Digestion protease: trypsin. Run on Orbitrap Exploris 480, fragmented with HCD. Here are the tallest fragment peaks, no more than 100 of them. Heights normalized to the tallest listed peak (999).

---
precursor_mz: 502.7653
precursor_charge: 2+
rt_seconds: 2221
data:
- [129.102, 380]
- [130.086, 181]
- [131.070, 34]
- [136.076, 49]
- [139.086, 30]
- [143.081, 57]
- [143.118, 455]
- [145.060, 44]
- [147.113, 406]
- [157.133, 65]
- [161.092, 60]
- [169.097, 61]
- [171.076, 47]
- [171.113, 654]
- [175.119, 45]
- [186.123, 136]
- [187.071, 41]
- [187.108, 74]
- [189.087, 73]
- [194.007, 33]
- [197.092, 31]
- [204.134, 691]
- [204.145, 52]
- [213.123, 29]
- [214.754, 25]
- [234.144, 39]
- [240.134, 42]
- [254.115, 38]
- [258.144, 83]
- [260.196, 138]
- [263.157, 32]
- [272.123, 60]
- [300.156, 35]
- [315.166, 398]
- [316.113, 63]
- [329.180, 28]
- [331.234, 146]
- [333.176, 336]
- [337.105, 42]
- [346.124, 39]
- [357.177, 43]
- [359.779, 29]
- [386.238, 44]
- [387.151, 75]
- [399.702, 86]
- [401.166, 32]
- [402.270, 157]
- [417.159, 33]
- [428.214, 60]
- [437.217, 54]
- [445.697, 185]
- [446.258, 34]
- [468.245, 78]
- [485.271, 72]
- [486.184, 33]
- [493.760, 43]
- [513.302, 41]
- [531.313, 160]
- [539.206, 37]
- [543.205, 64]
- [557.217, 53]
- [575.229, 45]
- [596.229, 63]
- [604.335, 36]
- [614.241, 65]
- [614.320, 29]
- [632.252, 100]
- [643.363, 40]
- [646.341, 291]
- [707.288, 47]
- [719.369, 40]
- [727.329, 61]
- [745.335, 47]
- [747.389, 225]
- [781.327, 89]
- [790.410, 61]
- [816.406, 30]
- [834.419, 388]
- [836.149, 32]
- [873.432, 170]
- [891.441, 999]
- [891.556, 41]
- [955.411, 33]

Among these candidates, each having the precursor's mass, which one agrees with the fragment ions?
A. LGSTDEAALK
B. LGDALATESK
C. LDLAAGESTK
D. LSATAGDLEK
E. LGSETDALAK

A, i.e. LGSTDEAALK.

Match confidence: 0.99
Ions assigned: y1-H2O at 129.10; y1-NH3 at 130.09; internal AA at 143.08; a2 at 143.12; internal GS at 145.06; y1 at 147.11; internal ST-CO at 161.09; internal ST-H2O at 171.08; b2 at 171.11; internal ST at 189.09; b3-H2O at 240.13; internal EAA-H2O at 254.12; b3 at 258.14; y2 at 260.20; internal EAA at 272.12; internal DEA at 316.11; y3 at 331.23; internal TDE at 346.12; internal DEAA at 387.15; y4 at 402.27; internal TDEA at 417.16; y9-H2O++ at 437.22; prec-H2O++ at 493.76; y5-H2O at 513.30; y5 at 531.31; y6 at 646.34; b8-H2O at 727.33; b8 at 745.34; y7 at 747.39; y8-H2O at 816.41; y8 at 834.42; y9-H2O at 873.43; y9 at 891.44